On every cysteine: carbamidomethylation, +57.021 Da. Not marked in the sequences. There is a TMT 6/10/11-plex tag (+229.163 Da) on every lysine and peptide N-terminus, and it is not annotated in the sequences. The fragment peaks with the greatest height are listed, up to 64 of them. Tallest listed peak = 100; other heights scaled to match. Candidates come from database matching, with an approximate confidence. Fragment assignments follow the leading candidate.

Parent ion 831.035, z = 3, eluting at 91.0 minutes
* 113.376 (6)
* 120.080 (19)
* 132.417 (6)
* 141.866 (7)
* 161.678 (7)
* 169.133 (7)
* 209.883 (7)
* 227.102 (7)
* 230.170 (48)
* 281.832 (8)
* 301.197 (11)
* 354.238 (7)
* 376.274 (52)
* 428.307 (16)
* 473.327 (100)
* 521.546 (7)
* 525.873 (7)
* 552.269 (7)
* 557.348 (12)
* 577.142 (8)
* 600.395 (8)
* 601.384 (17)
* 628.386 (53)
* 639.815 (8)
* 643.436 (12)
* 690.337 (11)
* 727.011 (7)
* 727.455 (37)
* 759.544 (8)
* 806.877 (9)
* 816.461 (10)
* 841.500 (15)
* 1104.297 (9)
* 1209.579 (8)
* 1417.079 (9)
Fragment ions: {"imm. F": 120.080, "cleaved tag": 230.170, "y1": 376.274, "b2": 428.307, "y2": 473.327, "b3": 557.348, "a4": 600.395, "b4": 628.386, "y4": 643.436, "b5": 727.455, "b6": 841.500}
Proposed peptide: VVEAVNS(ph)DS(ph)DS(ph)EFGIPK, probability 0.90
Chemical formula: C93[13C]8H164N21[15N]2O43P3
Theoretical neutral mass: 2490.0775 Da
Explained intensity: 65%
Bonds covered: 8 of 16
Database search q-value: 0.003
Protein: DNA topoisomerase 2-beta (TOP2B, Q02880)
Residues: 1516-1532
Organism: Homo sapiens
Order taken from the database: V1-V2, S7-F13, G14-I15

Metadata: The origin of the sample is Homo sapiens. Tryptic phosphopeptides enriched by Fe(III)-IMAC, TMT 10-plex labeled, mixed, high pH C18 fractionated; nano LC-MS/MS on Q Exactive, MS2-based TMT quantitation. Experimental condition: material: biliary tract cancer cells; strain: KKU-100; time: 15 min; extract: Fe(III)-IMAC phosphopeptide enrichment. Proteolysis was carried out with trypsin. MS used: Q Exactive.